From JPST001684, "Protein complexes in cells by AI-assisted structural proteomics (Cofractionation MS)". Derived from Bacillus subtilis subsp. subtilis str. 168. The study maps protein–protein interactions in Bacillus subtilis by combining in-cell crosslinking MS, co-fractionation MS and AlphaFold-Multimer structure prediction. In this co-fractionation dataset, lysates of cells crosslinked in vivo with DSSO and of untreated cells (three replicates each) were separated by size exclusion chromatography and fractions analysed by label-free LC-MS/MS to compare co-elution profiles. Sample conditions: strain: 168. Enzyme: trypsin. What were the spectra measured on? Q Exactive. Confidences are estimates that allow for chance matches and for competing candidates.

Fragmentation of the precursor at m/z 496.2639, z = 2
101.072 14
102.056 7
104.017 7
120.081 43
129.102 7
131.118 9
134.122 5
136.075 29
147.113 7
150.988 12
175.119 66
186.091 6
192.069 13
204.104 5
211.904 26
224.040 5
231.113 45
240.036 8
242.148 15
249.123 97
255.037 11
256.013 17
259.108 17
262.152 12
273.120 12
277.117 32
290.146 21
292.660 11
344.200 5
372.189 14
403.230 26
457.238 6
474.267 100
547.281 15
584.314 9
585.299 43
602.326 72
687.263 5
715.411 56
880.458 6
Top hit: EFLQAIDR - 99%
PTMs: none; Formula: C44H70N12O14; Precursor error: -0.2 ppm; Intensity explained: 72%; Cleavages seen: 6 of 7; Protein: Beta sliding clamp (dnaN, P05649); Position in protein: 270-277; Species: Bacillus subtilis; Neutral mass: 990.513 Da; Order taken from the database: E1-F2
Annotated peaks:
  175.119 y1
  290.146 y2
  403.230 y3
  474.267 y4
  602.326 y5
  715.411 y6
  277.117 b2
  273.120 y2-NH3
  457.238 y4-NH3
  584.314 y5-H2O
  585.299 y5-NH3
  292.660 y5-H2O²⁺
  259.108 b2-H2O
  372.189 b3-H2O
  102.056 a1
  249.123 a2
  242.148 internal-LQ
  101.072 immonium Q
  120.081 immonium F